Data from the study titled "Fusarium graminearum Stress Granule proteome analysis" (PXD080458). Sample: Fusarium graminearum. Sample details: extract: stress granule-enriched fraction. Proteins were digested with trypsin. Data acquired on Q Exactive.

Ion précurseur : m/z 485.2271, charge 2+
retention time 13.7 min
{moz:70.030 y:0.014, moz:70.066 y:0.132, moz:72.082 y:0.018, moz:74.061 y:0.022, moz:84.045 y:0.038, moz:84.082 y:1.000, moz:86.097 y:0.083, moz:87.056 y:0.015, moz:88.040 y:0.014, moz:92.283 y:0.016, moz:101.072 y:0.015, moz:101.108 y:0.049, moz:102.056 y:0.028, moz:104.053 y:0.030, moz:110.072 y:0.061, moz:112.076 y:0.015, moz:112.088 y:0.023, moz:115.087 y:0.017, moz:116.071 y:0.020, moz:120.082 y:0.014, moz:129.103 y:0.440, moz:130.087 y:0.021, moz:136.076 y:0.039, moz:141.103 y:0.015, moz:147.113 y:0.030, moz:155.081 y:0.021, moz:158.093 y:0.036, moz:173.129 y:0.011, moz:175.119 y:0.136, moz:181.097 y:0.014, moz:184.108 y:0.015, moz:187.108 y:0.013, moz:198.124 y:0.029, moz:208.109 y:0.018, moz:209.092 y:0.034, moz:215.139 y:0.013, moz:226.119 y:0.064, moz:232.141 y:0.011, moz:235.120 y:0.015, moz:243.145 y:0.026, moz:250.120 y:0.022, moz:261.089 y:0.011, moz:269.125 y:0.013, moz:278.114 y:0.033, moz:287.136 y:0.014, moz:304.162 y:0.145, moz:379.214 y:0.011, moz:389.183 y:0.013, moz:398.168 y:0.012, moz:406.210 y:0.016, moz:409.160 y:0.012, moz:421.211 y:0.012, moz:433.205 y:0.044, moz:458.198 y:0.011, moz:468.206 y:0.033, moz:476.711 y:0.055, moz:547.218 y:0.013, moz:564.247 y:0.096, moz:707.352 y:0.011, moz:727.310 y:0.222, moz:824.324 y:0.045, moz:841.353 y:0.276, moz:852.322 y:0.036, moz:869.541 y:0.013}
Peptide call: KNYMEER (confidence 99%)
Modified residues: none
Molecular formula: C40H64N12O14S
Mass error: +1.1 ppm
Share of listed intensity explained: 64%
Neutral mass: 968.440 Da
Peak labels: 84.045 [immonium E-H2O]; 84.082 [immonium K-NH3]; 87.056 [immonium N]; 101.108 [a1]; 102.056 [immonium E]; 104.053 [immonium M]; 112.088 [immonium R-NH3]; 136.076 [immonium Y]; 158.093 [y1-NH3]; 175.119 [y1]; 226.119 [b2-NH3]; 243.145 [b2]; 287.136 [y2-NH3]; 304.162 [y2]; 389.183 [b3-NH3]; 398.168 [b6++]; 406.210 [b3]; 433.205 [y3]; 476.711 [precursor-NH3++]; 547.218 [y4-NH3]; 564.247 [y4]; 727.310 [y5]; 824.324 [y6-NH3]; 841.353 [y6]